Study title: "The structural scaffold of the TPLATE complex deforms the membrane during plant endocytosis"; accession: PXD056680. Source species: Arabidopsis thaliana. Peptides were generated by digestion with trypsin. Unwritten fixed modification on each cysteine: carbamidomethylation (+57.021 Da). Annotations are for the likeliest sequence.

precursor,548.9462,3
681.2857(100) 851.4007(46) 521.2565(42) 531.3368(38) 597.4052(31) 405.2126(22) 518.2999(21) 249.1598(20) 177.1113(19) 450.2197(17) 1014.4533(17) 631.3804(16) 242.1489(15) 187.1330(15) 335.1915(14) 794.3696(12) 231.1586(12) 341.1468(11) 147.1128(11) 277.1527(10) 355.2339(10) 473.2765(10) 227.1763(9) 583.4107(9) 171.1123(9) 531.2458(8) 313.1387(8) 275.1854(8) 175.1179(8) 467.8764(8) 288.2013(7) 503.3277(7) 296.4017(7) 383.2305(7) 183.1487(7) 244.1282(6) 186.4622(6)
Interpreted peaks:
147.11	y1
171.11	int. GL
227.18	int. LL
242.15	int. LQ
249.16	a2
277.15	b2
335.19	y3
341.15	y6++
355.23	int. LQL
405.21	b3
450.22	y4
518.30	b4
521.26	y5
631.38	b5
681.29	y6
794.37	y7
1014.45	y9
Leading candidate: YLQLLYGLCADSTK
Assignment confidence: 99%
Elemental formula: C74H117N17O23S
Monoisotopic mass: 1643.8229 Da
Mass error: -3.7 ppm
Matched intensity: 57%
Bond coverage: 10 of 13
Neutral mass: 1643.817 Da